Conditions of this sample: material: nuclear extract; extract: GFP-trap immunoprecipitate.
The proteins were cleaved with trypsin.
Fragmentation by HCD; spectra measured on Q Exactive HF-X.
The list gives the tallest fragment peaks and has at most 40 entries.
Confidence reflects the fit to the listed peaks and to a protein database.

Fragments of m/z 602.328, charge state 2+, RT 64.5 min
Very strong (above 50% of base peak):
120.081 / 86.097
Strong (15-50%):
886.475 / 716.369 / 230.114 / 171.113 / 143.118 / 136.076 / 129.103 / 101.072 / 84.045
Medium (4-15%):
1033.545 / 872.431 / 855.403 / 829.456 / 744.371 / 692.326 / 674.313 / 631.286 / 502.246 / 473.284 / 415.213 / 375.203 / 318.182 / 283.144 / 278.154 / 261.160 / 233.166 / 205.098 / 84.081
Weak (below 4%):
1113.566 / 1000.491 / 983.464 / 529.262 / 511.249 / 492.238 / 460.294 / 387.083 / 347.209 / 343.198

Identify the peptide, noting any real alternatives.
* GLFGLNEGQLR: 0.99

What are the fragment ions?
473.28 [y4], 716.37 [y6], 829.46 [y7], 886.48 [y8], 1033.55 [y9], 171.11 [b2], 318.18 [b3], 375.20 [b4], 143.12 [a2], 347.21 [a4], 205.10 [int FG], 233.17 [int LF-CO], 261.16 [int LF], 84.05 [Imm-E-H2O], 86.10 [Imm-L/I], 101.07 [Imm-Q], 120.08 [Imm-F]
Likely interfering peptide: LGTQEYLQQLESHMK, 3+, precursor 602.30. Ions: 278.15 [y2], 415.21 [y3], 502.25 [y4], 529.26 [b5], 631.29 [y5], 692.33 [b6], 744.37 [y6], 872.43 [y7], 1000.49 [y8]